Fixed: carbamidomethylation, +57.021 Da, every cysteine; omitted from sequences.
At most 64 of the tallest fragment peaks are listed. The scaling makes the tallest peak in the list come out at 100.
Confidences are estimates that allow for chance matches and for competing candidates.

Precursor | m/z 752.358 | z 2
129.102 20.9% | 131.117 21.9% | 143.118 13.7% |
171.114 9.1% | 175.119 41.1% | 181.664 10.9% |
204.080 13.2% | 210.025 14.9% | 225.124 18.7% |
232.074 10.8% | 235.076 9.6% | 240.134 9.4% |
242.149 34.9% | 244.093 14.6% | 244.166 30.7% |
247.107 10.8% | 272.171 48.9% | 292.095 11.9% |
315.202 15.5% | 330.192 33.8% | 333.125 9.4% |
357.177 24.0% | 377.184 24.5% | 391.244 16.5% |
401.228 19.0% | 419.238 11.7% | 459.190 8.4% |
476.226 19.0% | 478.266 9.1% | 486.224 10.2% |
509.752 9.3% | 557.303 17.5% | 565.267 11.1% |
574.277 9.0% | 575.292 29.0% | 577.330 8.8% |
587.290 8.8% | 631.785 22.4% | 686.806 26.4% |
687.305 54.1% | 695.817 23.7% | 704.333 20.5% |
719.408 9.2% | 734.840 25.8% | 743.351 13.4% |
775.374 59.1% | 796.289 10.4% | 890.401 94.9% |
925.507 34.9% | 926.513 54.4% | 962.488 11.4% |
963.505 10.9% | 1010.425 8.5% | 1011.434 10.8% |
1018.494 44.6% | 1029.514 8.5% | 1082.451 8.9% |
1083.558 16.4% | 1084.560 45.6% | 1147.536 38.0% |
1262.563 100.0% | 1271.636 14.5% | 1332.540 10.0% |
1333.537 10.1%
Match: LQDEKDAEVWDR (high)
Mods: none | Molecular formula: C64H98N18O24 | Monoisotopic mass: 1502.7001 Da | Share of listed intensity explained: 50% | Backbone bonds with an ion: 10 of 11
Fragment ions: 175.12 y1 | 476.23 y3 | 575.29 y4 | 704.33 y5 | 775.37 y6 | 890.40 y7 | 1018.49 y8 | 509.75 y8^2+ | 1147.54 y9 | 574.28 y9^2+ | 1262.56 y10 | 631.79 y10^2+ | 695.82 y11^2+ | 242.15 b2 | 357.18 b3 | 486.22 b4 | 687.31 y5-NH3 | 565.27 y9-H2O^2+ | 686.81 y11-H2O^2+ | 225.12 b2-NH3 | 743.35 parent-H2O^2+ | 244.09 internal-QD

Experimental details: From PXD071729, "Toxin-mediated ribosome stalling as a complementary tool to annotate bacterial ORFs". Derived from Mycobacterium tuberculosis H37Rv. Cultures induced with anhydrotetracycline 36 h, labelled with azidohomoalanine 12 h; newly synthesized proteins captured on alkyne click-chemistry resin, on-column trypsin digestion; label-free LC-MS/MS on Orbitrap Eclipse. The digesting enzyme was trypsin. MS used: Orbitrap Eclipse.